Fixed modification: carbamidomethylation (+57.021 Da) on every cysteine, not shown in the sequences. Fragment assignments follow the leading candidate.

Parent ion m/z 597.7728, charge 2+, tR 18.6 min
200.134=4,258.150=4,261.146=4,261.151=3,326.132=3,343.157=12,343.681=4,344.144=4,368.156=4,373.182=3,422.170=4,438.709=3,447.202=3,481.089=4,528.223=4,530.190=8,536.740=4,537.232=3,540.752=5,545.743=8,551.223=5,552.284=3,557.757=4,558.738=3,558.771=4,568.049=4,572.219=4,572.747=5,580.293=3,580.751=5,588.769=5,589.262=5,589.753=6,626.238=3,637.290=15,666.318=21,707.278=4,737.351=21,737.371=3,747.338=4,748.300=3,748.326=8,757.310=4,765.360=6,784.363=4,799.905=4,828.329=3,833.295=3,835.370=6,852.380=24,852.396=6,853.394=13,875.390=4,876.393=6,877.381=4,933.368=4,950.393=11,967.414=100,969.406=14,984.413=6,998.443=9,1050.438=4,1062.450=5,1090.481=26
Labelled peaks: y4 = 552.28, y5 +N = 666.32, y6 +A = 737.35, y7 +D = 852.38, y8 +D = 967.41, y9++ +L = 540.75, b3 +NLD = 343.16, b7 = 757.31, y7-NH3 = 835.37, y8-NH3 = 950.39, b3-NH3 = 326.13, b6-NH3 = 626.24, precursor-H2O++ = 588.77, precursor-NH3++ = 589.26, internal LDD = 344.14
Candidates:
1. NLDDANNQYK: 0.99
PTMs: none
Intensity explained: 46%
Cleavages seen: 7 of 9
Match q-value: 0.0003
Source protein: Dihydromethanophenazine:CoB--CoM heterodisulfide reductase subunit D (NEF87_004857, A0ABY6HYH4)
Residues: 414-423
Residues whose order the peaks leave open: Q8-K10

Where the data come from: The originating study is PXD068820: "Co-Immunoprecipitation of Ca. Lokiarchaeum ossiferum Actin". The sample material stems from Candidatus Lokiarchaeum ossiferum. Recorded for this sample: material: formaldehyde-crosslinked cell lysate; treatment: anti-Lokiactin antibody pull-down; extract: immunoprecipitation, on-bead digest. Enzymatic digestion was performed using trypsin. Instrument | timsTOF HT.